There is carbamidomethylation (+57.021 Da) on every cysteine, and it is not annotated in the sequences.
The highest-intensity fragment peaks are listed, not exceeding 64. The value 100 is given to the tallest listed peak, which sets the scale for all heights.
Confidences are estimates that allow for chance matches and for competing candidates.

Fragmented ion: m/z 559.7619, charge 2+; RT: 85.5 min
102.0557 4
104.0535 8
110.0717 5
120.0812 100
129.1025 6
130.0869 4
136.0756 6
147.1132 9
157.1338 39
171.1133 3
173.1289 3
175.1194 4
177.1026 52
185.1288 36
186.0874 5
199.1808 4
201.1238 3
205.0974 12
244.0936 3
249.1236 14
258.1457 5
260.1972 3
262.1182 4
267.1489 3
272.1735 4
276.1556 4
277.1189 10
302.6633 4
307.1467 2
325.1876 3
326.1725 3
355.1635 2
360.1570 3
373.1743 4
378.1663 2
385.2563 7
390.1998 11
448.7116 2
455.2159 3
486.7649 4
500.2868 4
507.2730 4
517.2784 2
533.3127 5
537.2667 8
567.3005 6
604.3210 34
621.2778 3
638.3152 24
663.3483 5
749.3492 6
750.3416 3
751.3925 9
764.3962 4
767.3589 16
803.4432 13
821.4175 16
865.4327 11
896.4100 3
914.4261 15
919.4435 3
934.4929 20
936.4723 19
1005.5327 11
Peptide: GFFETFNEK
Assignment confidence: 0.99
Calculated monoisotopic mass: 1117.5080 Da | Error: +1.1 ppm | Cleavages seen: 7 of 8 | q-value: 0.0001 | Observed mass: 1117.509 Da
Explained peaks:
102.0557 4 immonium E
104.0535 8 n/a
110.0717 5 n/a
120.0812 100 immonium F
129.1025 6 y(1)-H2O
130.0869 4 y(1)-NH3
136.0756 6 n/a
147.1132 9 y(1)
157.1338 39 n/a
171.1133 3 n/a
173.1289 3 n/a
175.1194 4 n/a
177.1026 52 a(2)
185.1288 36 n/a
186.0874 5 n/a
199.1808 4 n/a
201.1238 3 n/a
205.0974 12 b(2)
244.0936 3 internal NE
249.1236 14 internal TF
258.1457 5 y(2)-H2O
260.1972 3 n/a
262.1182 4 internal FN
267.1489 3 n/a
272.1735 4 n/a
276.1556 4 y(2)
277.1189 10 internal FE
302.6633 4 n/a
307.1467 2 n/a
325.1876 3 n/a
326.1725 3 n/a
355.1635 2 n/a
360.1570 3 internal FET-H2O
373.1743 4 y(3)-NH3
378.1663 2 internal FET
385.2563 7 n/a
390.1998 11 y(3)
448.7116 2 y(7)-H2O++
455.2159 3 n/a
486.7649 4 n/a
500.2868 4 n/a
507.2730 4 n/a
517.2784 2 n/a
533.3127 5 n/a
537.2667 8 y(4)
567.3005 6 n/a
604.3210 34 n/a
621.2778 3 n/a
638.3152 24 y(5)
663.3483 5 n/a
749.3492 6 y(6)-H2O
750.3416 3 n/a
751.3925 9 n/a
764.3962 4 n/a
767.3589 16 y(6)
803.4432 13 n/a
821.4175 16 n/a
865.4327 11 n/a
896.4100 3 y(7)-H2O
914.4261 15 y(7)
919.4435 3 n/a
934.4929 20 n/a
936.4723 19 n/a
1005.5327 11 n/a

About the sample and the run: Enzyme: trypsin. These are HCD spectra.